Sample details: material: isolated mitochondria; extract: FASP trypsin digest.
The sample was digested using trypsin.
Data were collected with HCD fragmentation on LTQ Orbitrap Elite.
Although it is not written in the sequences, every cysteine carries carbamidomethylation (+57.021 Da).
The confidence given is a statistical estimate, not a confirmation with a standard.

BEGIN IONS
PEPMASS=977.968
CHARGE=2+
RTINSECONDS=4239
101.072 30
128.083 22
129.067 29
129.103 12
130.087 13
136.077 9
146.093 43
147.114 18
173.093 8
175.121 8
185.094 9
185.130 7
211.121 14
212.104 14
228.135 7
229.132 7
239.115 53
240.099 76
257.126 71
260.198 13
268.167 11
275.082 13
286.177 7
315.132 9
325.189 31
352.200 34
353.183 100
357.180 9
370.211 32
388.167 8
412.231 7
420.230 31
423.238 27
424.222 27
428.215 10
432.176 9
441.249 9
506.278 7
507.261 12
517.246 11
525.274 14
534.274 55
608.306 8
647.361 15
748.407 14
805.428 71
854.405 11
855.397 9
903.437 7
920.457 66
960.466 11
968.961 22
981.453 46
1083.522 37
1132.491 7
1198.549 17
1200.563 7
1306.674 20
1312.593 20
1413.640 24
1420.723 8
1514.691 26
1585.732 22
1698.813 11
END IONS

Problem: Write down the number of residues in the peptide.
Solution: Its length is 17 residues.

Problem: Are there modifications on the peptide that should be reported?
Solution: Yes. Modification(s): deamidation on N10.

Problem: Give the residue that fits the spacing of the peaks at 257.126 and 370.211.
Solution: For a gap of 113.085, the match is leucine or isoleucine (L/I), with residue mass 113.084.

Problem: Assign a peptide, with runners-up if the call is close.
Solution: QQLATTNDYN[Deamidated]GTINCLK
Estimated confidence: 99%
Other contenders: none

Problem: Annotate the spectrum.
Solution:
147.11  y1
260.20  y2
420.23  y3
534.27  y4
647.36  y5
748.41  y6
805.43  y7
920.46  y8
1083.52  y9
1198.55  y10
1312.59  y11
1413.64  y12
1514.69  y13
1585.73  y14
1698.81  y15
257.13  b2
370.21  b3
441.25  b4
129.10  y1-H2O
130.09  y1-NH3
517.25  y4-NH3
903.44  y8-NH3
239.12  b2-H2O
240.10  b2-NH3
352.20  b3-H2O
353.18  b3-NH3
423.24  b4-H2O
424.22  b4-NH3
525.27  b5-NH3
854.41  b8-H2O
855.40  b8-NH3
1132.49  b10-H2O
101.07  a1
229.13  a2
968.96  p-H2O^2+
173.09  int AT
185.13  int LA
228.14  int IN
268.17  int LAT-H2O
275.08  int NC
286.18  int LAT
388.17  int INC
432.18  int TTND
136.08  imm. Y

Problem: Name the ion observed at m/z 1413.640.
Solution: The m/z 1413.640 peak is y12, meaning the last 12 residues (TNDYNGTINCLK), charge 1+.